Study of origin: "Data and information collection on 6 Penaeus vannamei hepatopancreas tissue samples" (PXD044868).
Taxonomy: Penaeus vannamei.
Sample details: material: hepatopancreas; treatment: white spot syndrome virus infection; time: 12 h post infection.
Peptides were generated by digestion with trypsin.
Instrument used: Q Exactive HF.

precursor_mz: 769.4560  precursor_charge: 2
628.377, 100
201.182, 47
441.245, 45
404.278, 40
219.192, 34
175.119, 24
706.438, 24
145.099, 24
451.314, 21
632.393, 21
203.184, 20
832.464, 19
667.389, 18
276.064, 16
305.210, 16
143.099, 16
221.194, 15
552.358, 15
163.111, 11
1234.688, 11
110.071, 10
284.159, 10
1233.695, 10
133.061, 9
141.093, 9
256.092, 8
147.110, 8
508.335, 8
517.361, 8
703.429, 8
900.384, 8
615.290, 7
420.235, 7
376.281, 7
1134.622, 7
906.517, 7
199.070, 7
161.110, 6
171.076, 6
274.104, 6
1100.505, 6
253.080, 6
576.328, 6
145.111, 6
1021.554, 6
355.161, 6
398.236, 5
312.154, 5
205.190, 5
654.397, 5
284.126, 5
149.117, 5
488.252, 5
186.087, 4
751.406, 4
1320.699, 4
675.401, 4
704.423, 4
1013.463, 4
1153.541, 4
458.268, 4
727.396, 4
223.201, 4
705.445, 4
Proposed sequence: [iTRAQ8plex]-VLDAEPTGK[iTRAQ8plex] - 99%
Modifications: an iTRAQ 8-plex tag on the N-terminus and an iTRAQ 8-plex tag on K9
Calculated mass: 1536.8973 Da
Precursor mass error: +0.1 ppm
Share of listed intensity explained: 23%
Cleavages seen: 7 of 8
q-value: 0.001
Source protein: Titin (C7M84_012313, A0A423SZ32)
Protein positions: 273-281
Protein's organism: Penaeus vannamei
Observed mass: 1536.897 Da
Stretches of unproven order: P6-T7
Fragment annotation: 404.28 is b1, 706.44 is y4, 451.31 is y1, 632.39 is b3, 832.46 is b5, 305.21 is intact tag, 508.34 is y2, 517.36 is b2, 703.43 is b4, 376.28 is a1, 1134.62 is y8, 906.52 is y6